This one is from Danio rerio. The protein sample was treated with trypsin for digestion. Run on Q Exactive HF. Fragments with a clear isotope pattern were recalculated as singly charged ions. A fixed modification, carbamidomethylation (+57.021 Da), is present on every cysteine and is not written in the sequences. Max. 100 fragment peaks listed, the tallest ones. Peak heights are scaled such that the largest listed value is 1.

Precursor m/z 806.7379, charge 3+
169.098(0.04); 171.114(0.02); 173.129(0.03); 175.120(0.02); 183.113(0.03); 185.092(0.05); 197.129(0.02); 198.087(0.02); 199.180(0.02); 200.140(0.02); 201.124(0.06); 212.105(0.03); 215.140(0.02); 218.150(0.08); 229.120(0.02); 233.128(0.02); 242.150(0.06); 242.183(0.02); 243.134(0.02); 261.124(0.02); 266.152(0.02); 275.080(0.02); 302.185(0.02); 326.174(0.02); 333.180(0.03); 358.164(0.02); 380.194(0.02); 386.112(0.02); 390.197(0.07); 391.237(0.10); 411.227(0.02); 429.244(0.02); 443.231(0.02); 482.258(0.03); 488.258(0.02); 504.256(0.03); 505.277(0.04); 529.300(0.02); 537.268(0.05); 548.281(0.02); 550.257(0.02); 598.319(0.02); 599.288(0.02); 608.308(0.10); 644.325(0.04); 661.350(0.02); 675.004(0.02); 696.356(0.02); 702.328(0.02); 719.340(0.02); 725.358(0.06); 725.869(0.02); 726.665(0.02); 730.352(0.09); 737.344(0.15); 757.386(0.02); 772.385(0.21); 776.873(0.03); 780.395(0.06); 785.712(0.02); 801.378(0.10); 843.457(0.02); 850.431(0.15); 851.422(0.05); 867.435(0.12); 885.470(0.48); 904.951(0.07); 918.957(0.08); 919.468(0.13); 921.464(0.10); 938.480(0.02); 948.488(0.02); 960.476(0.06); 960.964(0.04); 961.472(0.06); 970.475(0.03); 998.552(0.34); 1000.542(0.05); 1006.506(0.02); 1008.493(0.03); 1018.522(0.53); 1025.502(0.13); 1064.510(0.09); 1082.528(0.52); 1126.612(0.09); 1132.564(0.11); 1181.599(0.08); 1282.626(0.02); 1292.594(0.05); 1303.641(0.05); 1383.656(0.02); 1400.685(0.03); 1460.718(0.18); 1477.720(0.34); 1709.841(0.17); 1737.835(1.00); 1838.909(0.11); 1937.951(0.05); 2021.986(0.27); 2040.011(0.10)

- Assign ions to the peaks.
  169.10 = b2-NH3, 200.14 = y2-H2O, 201.12 = y2-NH3, 218.15 = y2, 333.18 = y3, 390.20 = y4, 411.23 = int(PALE), 482.26 = int(PALEA), 529.30 = b5, 537.27 = y5, 608.31 = y6, 644.33 = b6, 719.34 = y7-H2O, 737.34 = y7, 772.39 = b7, 850.43 = y8, 885.47 = b8, 921.46 = y9, 998.55 = b9, 1018.52 = y10, 1126.61 = b10, 1132.56 = y11, 1292.59 = y12, 1383.66 = b12-NH3, 1400.69 = b12

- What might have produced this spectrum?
  KGTLEDQIIQCNPALEAFGN(deam)AK - 0.99